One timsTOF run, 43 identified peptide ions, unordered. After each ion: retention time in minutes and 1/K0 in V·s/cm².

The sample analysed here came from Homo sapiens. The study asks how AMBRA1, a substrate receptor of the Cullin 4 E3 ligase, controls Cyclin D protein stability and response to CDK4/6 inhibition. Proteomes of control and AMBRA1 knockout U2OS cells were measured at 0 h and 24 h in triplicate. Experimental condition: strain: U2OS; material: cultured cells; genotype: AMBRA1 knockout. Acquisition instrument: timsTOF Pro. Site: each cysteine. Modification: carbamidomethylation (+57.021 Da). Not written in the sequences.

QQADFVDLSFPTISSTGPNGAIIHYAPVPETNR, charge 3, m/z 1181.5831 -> 1/K0 1.129, RT 31.6 min
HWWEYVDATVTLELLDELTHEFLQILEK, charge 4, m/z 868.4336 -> 1/K0 1.030, RT 47.2 min
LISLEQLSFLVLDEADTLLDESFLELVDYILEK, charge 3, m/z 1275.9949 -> 1/K0 1.204, RT 47.5 min
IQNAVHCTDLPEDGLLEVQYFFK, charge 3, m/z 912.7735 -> 1/K0 1.029, RT 33.6 min
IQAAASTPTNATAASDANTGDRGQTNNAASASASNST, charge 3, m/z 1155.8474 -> 1/K0 1.184, RT 10.8 min
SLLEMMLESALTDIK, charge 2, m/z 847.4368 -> 1/K0 1.108, RT 43.1 min
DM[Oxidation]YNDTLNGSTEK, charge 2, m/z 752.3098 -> 1/K0 0.992, RT 8.1 min
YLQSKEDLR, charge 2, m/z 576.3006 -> 1/K0 0.928, RT 9.5 min
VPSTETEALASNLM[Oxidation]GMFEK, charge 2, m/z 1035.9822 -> 1/K0 1.193, RT 28.7 min
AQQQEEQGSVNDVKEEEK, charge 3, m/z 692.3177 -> 1/K0 0.973, RT 6.0 min
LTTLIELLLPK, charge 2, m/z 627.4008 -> 1/K0 0.988, RT 37.5 min
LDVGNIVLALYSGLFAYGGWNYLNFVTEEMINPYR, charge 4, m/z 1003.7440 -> 1/K0 1.177, RT 47.2 min
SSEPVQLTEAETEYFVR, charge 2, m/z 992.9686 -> 1/K0 1.187, RT 24.6 min
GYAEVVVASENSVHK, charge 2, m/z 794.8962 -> 1/K0 1.109, RT 15.0 min
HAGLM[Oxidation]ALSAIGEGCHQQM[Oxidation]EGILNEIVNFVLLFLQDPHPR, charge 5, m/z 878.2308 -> 1/K0 1.089, RT 47.0 min
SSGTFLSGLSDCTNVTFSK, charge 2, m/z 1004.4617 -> 1/K0 1.196, RT 24.4 min
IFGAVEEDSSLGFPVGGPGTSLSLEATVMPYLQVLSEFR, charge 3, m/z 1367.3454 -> 1/K0 1.225, RT 47.0 min
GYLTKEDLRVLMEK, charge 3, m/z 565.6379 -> 1/K0 0.875, RT 20.5 min
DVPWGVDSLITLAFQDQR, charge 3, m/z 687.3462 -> 1/K0 0.941, RT 40.0 min
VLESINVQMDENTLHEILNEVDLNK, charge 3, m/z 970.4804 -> 1/K0 1.052, RT 36.4 min
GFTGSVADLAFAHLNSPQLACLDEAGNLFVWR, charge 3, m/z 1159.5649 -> 1/K0 1.141, RT 39.1 min
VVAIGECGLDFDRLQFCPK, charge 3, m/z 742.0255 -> 1/K0 0.964, RT 26.7 min
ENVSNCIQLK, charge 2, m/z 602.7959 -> 1/K0 0.928, RT 12.5 min
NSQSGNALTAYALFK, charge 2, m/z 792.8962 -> 1/K0 1.064, RT 23.8 min
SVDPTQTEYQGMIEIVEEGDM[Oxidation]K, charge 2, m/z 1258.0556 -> 1/K0 1.264, RT 27.4 min
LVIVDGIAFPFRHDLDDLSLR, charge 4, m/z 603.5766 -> 1/K0 0.885, RT 33.0 min
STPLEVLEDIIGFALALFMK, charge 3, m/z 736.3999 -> 1/K0 1.012, RT 47.7 min
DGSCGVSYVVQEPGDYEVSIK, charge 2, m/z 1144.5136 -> 1/K0 1.247, RT 22.3 min
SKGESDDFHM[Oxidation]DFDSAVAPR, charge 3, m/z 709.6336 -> 1/K0 0.956, RT 14.7 min
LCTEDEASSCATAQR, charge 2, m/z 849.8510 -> 1/K0 1.042, RT 7.1 min
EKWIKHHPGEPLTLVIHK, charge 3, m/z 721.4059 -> 1/K0 0.903, RT 37.4 min
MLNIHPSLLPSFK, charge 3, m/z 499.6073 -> 1/K0 0.890, RT 25.3 min
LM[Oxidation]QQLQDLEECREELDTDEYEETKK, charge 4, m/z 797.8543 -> 1/K0 0.982, RT 19.6 min
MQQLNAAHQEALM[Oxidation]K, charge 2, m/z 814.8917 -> 1/K0 1.128, RT 9.5 min
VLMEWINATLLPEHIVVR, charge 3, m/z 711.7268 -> 1/K0 0.985, RT 34.5 min
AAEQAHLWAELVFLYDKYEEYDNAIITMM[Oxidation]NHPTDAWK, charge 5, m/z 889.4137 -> 1/K0 1.022, RT 40.8 min
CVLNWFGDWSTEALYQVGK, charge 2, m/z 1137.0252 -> 1/K0 1.253, RT 36.7 min
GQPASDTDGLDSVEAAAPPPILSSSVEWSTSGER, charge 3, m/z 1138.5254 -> 1/K0 1.138, RT 29.2 min
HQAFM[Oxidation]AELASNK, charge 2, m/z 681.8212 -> 1/K0 0.979, RT 9.1 min
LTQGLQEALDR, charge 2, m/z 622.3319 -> 1/K0 0.939, RT 15.8 min
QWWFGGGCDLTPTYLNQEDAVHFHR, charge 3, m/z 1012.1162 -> 1/K0 1.048, RT 28.2 min
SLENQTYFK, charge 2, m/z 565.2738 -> 1/K0 0.911, RT 12.2 min
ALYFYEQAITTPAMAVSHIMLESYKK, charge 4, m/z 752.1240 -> 1/K0 0.999, RT 35.5 min